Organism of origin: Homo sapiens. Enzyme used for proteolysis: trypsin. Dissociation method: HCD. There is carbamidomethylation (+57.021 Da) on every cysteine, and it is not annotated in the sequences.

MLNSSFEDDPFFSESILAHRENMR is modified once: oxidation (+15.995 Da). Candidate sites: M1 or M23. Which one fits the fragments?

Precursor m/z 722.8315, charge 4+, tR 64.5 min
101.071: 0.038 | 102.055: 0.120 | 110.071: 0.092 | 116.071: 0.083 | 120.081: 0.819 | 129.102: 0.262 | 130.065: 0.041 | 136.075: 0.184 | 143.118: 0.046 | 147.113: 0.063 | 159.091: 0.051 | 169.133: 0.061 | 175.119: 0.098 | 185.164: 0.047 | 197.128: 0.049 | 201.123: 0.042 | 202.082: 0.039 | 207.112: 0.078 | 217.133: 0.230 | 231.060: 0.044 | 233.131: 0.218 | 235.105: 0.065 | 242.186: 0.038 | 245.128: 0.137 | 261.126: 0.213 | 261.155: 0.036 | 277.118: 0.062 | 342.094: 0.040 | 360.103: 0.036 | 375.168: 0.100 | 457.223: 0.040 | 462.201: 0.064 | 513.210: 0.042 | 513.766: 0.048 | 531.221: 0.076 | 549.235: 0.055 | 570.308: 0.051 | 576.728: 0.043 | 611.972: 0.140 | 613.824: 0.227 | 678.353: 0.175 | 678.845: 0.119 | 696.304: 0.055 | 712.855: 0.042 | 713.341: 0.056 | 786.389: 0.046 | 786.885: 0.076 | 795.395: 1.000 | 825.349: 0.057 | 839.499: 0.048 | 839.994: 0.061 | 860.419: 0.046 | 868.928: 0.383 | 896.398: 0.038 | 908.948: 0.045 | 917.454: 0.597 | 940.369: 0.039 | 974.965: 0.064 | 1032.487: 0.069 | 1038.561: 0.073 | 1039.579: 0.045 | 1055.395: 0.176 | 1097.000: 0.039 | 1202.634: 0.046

y13²⁺ at 795.395, y14²⁺ at 868.928 and y15²⁺ at 917.454 will fit M1 but will not fit M23. It is on M1, making the peptide M[Oxidation]LNSSFEDDPFFSESILAHRENMR.

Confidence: almost certain
Fragment ions:
* 175.119 = y1
* 457.223 = y7²⁺
* 513.766 = y8²⁺
* 570.308 = y9²⁺
* 613.824 = y10²⁺
* 795.395 = y13²⁺
* 868.928 = y14²⁺
* 917.454 = y15²⁺
* 611.972 = y15³⁺
* 974.965 = y16²⁺
* 1032.487 = y17²⁺
* 1097.000 = y18²⁺
* 261.126 = b2
* 375.168 = b3
* 462.201 = b4
* 549.235 = b5
* 696.304 = b6
* 825.349 = b7
* 940.369 = b8
* 1055.395 = b9
* 712.855 = y12-H2O²⁺
* 713.341 = y12-NH3²⁺
* 786.389 = y13-H2O²⁺
* 786.885 = y13-NH3²⁺
* 860.419 = y14-NH3²⁺
* 908.948 = y15-NH3²⁺
* 197.128 = b2-CH4SO
* 531.221 = b5-H2O
* 233.131 = a2
* 201.123 = internal-SI
* 202.082 = internal-NS
* 207.112 = internal-SF-CO
* 217.133 = internal-PF-CO
* 231.060 = internal-DD
* 235.105 = internal-SF
* 245.128 = internal-PF
* 277.118 = internal-FE
* 342.094 = internal-EDD-H2O
* 360.103 = internal-EDD
* 102.055 = immonium E
* 110.071 = immonium H
* 120.081 = immonium F